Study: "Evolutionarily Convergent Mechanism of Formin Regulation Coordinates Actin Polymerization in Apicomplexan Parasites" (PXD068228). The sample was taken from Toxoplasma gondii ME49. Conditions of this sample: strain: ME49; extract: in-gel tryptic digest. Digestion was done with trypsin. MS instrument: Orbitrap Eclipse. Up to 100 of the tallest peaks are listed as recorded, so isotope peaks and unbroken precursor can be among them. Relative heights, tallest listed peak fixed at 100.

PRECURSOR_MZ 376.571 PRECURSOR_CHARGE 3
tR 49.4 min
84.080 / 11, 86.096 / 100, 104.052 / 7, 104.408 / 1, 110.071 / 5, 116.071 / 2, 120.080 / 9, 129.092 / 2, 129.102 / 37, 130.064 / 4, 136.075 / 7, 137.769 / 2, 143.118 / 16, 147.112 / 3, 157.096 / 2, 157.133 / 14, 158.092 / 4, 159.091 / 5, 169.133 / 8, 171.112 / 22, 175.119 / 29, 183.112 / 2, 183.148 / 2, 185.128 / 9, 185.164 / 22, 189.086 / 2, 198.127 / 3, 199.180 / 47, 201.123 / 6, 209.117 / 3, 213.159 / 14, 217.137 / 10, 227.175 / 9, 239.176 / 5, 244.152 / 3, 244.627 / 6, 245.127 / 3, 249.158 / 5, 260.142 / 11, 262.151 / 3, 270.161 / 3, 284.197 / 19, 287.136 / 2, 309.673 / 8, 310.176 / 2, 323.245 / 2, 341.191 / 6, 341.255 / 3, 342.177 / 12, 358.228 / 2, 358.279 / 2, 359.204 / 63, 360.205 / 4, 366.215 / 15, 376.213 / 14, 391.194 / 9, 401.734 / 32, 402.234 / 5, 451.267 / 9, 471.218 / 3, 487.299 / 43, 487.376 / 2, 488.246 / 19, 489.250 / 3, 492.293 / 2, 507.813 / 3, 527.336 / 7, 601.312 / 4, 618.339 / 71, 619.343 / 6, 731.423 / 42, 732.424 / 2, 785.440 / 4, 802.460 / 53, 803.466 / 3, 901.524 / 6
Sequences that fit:
1. LVLALESRAR: 90%
Mods: none | Molecular formula: C49H90N16O14 | Calculated monoisotopic mass: 1126.6822 Da | Backbone bonds with an ion: 6 of 9 | Source protein: non-specific serine/threonine protein kinase (TGME49_229630, S8F350) | Taxon: Toxoplasma gondii | Residues the ladder does not order: E6-A9
Assigned peaks: 175.119 [y1] | 618.339 [y5] | 309.673 [y5(2+)] | 731.423 [y6] | 366.215 [y6(2+)] | 802.460 [y7] | 401.734 [y7(2+)] | 507.813 [y9(2+)] | 213.159 [b2] | 158.092 [y1-17] | 601.312 [y5-17] | 785.440 [y7-17] | 185.164 [a2] | 86.096 [imm. L/I] | 310.176 [y5(2+) 13C] | 402.234 [y7(2+) 13C] | 619.343 [y5 13C] | 732.424 [y6 13C] | 803.466 [y7 13C]